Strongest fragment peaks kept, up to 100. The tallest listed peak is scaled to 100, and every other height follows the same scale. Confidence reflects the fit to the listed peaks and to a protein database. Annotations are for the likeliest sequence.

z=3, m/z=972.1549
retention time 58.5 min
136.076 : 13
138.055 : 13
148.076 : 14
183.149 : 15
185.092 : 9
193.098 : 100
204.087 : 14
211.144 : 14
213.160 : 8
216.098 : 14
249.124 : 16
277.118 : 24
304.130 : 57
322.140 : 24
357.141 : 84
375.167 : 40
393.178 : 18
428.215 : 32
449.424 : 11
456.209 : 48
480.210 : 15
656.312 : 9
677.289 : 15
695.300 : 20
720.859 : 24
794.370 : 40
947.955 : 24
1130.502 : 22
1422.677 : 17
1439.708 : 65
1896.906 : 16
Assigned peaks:
136.08,Imm-Y
183.15,int LP-CO
185.09,int PS
193.10,a1+
211.14,int LP
213.16,int VL
216.10,int SQ
304.13,b2-H2O+
322.14,b2+
357.14,int PSGD
375.17,b3-H2O+
393.18,b3+
456.21,int PSGDV
480.21,b4+
656.31,y6+
677.29,b6-H2O+
695.30,b6+
794.37,b7+
947.96,y18++
1130.50,y10+
1422.68,y13-NH3+
1439.71,y13+
Best match: (cam)-YTASSQVLLPSGDVPLVC(cam)TVNHSNGNK
Chance of being right: 0.40
Also possible: none close

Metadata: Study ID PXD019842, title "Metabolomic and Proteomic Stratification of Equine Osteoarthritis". The sample was obtained from Equus caballus. Conditions of this sample: material: synovial fluid; extract: ProteoMiner depleted. Cleaved with trypsin. Mass spectrometer used: Q Exactive.